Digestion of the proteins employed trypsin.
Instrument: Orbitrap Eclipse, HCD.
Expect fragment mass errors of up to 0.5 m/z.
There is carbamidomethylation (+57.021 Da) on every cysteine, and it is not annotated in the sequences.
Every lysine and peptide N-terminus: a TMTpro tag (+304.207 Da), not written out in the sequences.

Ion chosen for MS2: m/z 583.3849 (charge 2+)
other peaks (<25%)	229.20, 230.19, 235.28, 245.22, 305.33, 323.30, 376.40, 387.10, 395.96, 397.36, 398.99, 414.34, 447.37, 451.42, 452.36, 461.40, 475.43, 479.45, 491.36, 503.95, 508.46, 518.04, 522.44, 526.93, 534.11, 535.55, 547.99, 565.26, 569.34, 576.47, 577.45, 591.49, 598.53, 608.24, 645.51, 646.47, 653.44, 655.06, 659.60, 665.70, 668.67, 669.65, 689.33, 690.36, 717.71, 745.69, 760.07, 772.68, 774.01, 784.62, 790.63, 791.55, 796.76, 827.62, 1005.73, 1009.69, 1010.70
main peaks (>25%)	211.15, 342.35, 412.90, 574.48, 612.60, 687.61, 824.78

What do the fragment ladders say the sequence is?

The 2+ precursor ion, m/z 583.3849, has neutral mass 1164.755 Da.

Reading the y ions from the C-terminus, with water plus a proton (19.018) as the start:
y2 245.22: +226.20 = perhaps E + P, or L/I + L/I (order unknown)
y3 342.35: +97.13 = P
y4 479.45: +137.10 = H
y? 790.63: +311.18 = a gap (residues unknown)
Last y -> MH+ (whole peptide): 375.13 = A with the terminal +304.21

Beginning at a proton (1.007), read the b ions from the N-terminus:
b1 376.40: +375.39 = A with the terminal +304.21
b2 475.43: +99.03 = V
b4 687.61: +212.18 = perhaps D + P, or L/I + V (order unknown)
b5 824.78: +137.17 = H
Step from the final b ion to the whole peptide (MH+ - H2O): 322.97 = perhaps C(+57.02) + Y, or H + W (order unknown)

What the steps support is AV<212.18>HP<226.20>; they leave the rest open.

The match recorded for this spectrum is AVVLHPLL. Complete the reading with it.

212.18 Da is VL, whose residues add up to 212.152.
226.20 Da is LL, whose residues add up to 226.168.
The peptide's calculated mass is 1164.756 Da.

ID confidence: 99%
Peak labels:
y_2 245.22
y_3 342.35
y_4 479.45
y_7 790.63
y_7^2+ 395.96
b_1 376.40
b_2 475.43
b_4 687.61
b_5 824.78
b_5^2+ 412.90
b_7^2+ 518.04
a_2 447.37
a_4 659.60
b_6^2+ or y_4-18 461.40
y_7 isotope 791.55